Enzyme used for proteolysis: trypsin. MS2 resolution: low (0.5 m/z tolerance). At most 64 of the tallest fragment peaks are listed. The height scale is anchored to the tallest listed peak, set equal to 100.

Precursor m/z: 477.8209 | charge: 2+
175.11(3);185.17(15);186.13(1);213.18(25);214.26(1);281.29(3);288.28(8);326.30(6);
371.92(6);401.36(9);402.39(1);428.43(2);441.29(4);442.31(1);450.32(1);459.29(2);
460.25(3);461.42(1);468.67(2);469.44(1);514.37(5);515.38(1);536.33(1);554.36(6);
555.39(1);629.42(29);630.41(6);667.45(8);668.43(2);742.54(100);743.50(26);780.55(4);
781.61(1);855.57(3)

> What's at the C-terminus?
R = arginine.

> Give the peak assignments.
175.11 (y1 +R) | 288.28 (y2 +I) | 401.36 (y3 +L) | 514.37 (y4 +I) | 629.42 (y5 +D) | 742.54 (y6 +I) | 371.92 (y6²⁺) | 855.57 (y7 +L) | 428.43 (y7²⁺) | 213.18 (b2 +VL) | 326.30 (b3 +I) | 441.29 (b4 +D) | 554.36 (b5 +I) | 667.45 (b6 +L) | 780.55 (b7 +I) | 536.33 (b5-H2O) | 185.17 (a2) | 402.39 (y3 13C) | 442.31 (b4 13C) | 515.38 (y4 13C) | 555.39 (b5 13C) | 630.41 (y5 13C) | 668.43 (b6 13C) | 743.50 (y6 13C) | 781.61 (b7 13C)

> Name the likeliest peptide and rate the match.
1. VLIDILIR, 99%

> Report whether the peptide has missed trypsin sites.
None present.

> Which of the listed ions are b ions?
b2, b3, b4, b5, b6 and b7.

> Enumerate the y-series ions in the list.
y1, y2, y3, y4, y5, y6 and y7.